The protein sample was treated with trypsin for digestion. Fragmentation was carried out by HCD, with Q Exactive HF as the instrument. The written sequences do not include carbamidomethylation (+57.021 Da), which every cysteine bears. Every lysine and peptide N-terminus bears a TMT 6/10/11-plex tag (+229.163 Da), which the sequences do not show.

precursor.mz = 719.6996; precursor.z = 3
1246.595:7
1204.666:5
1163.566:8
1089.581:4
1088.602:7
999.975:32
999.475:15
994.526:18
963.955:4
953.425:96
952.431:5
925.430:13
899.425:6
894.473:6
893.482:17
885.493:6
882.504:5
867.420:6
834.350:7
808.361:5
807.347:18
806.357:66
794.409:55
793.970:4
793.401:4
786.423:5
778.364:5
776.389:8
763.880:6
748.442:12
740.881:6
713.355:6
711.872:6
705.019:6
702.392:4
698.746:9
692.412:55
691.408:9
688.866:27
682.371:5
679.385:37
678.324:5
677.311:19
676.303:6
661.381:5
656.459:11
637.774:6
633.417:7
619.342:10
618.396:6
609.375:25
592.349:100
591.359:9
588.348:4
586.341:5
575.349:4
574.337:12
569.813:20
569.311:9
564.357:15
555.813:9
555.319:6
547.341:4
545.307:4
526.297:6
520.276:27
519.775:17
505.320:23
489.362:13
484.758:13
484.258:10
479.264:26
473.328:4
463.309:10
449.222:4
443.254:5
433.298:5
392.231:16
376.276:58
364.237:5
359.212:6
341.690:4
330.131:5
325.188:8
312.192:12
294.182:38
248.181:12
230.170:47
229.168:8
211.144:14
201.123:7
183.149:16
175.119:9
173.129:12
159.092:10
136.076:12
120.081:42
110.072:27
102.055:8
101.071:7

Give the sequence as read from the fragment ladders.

The precursor appears at m/z 719.6996 with charge 3+; its neutral mass is 2156.077 Da.

With water plus a proton (19.018) as the starting point, the y ladder from the C-terminus reads:
y1 376.276: +357.258 = K(+229.16)
y2 505.320: +129.044 = E
y3 592.349: +87.029 = S
y4 679.385: +87.036 = S
y5 794.409: +115.024 = D
y6 893.482: +99.073 = V
y7 994.526: +101.044 = T
y9 1204.666: +210.140 = a gap that fits L/I + P (order open)
The whole peptide (MH+) lies 952.42 above the last y ion, matching residues left unassigned

The b series goes from the N-terminus, and its starting value is a proton (1.007):
b 677.311: +676.304 = residues left unassigned
b 806.357: +129.046 = E
b 953.425: +147.068 = F
b 1163.566: +210.141 = a gap that fits L/I + P (order open)

Partial sequence: (676.304 Da)EF(210.141 Da)TVDSSEK.

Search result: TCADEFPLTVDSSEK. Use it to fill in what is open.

676.304 Da is (tmt)-TC(cam)AD, whose residues add up to 676.305.
210.141 Da is PL, whose residues add up to 210.137.
Total: 2156.071 Da calculated, 2156.077 Da from the precursor.

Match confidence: 99%
Fragment assignments: 102.055 is imm E; 120.081 is imm F; 173.129 is int TV-CO; 183.149 is int PL-CO; 201.123 is int TV; 211.144 is int PL; 230.170 is intact tag; 294.182 is int PLT-H2O; 312.192 is int PLT; 376.276 is y1; 505.320 is y2; 545.307 is y8-H2O++; 574.337 is y3-H2O; 592.349 is y3; 677.311 is b4; 679.385 is y4; 778.364 is a5; 794.409 is y5; 806.357 is b5; 893.482 is y6; 925.430 is a6; 953.425 is b6; 994.526 is y7; 1163.566 is b8; 1204.666 is y9; 1246.595 is b9-H2O